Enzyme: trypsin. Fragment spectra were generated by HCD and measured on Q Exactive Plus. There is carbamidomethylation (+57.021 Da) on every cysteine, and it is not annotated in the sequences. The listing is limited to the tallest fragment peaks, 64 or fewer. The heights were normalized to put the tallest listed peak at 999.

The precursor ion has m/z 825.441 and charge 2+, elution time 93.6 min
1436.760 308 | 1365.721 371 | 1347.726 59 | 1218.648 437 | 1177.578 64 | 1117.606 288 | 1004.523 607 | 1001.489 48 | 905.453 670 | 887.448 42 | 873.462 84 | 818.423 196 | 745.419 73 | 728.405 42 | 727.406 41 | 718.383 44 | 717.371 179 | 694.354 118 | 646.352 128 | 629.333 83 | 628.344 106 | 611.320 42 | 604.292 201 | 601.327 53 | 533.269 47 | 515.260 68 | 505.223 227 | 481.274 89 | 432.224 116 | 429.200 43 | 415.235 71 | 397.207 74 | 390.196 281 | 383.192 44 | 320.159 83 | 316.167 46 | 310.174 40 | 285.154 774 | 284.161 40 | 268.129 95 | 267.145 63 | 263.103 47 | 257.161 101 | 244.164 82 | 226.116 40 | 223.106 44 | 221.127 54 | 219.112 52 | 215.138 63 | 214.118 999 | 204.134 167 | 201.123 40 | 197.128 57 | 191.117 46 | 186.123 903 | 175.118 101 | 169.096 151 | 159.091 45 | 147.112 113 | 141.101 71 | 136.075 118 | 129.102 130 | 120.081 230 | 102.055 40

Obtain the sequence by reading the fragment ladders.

For the precursor at m/z 825.441 in charge state 2+, the neutral mass is 1648.867 Da.

Starting from water plus a proton (19.018), the y series reads from the C-terminus:
y1 147.112: +128.094 = K
y2 204.134: +57.022 = G
y(n) 390.196: +186.062 = perhaps W, or A + D, or E + G (order unknown)
y(n) 505.223: +115.027 = D
y(n) 604.292: +99.069 = V
y(n) 717.371: +113.079 = L/I
y(n) 818.423: +101.052 = T
y(n) 905.453: +87.030 = S
y(n) 1004.523: +99.070 = V
y(n) 1117.606: +113.083 = L/I
y(n) 1218.648: +101.042 = T
y(n) 1365.721: +147.073 = F
y(n) 1436.760: +71.039 = A
Gap between the last y ion and the whole peptide (MH+): 213.11 = perhaps G + R, or N + V (order unknown)

b ladder from the N-terminus, baseline proton = 1.007:
b2 214.118: +213.111 = perhaps G + R, or N + V (order unknown)
b3 285.154: +71.036 = A
b4 432.224: +147.070 = F
b5 533.269: +101.045 = T
b6 646.352: +113.083 = L/I
b7 745.419: +99.067 = V

So far the sequence reads (213.111 Da)AFTLVSTLVD(186.062 Da)GK, with masses in place of the unread parts. I and L are not distinguished.

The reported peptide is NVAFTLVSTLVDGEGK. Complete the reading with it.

- NV: calculated 213.111, observed 213.111
- GE: calculated 186.064, observed 186.062
Its calculated mass is 1648.867 Da, and the precursor gives 1648.867.

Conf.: 0.99
Fragment annotation: 214.118 -> b(2), 186.123 -> a(2), 285.154 -> b(3), 905.453 -> y(9), 1004.523 -> y(10), 1218.648 -> y(12), 1365.721 -> y(13), 1436.760 -> y(14), 1117.606 -> y(11), 390.196 -> y(4), 120.081 -> F immonium, 505.223 -> y(5), 604.292 -> y(6), 818.423 -> y(8), 717.371 -> y(7), 204.134 -> y(2), 129.102 -> y(1)-H2O, 646.352 -> b(6), 432.224 -> b(4), 147.112 -> y(1), 628.344 -> b(6)-H2O, 257.161 -> a(3), 268.129 -> b(3)-NH3, 320.159 -> internal AFT, 629.333 -> b(6)-NH3, 745.419 -> b(7), 515.260 -> b(5)-H2O, 215.138 -> internal TL, 267.145 -> b(3)-H2O, 197.128 -> internal TL-H2O, 219.112 -> internal AF, 533.269 -> b(5), 191.117 -> internal AF-CO, 887.448 -> y(9)-H2O, 727.406 -> b(7)-H2O, 102.055 -> E immonium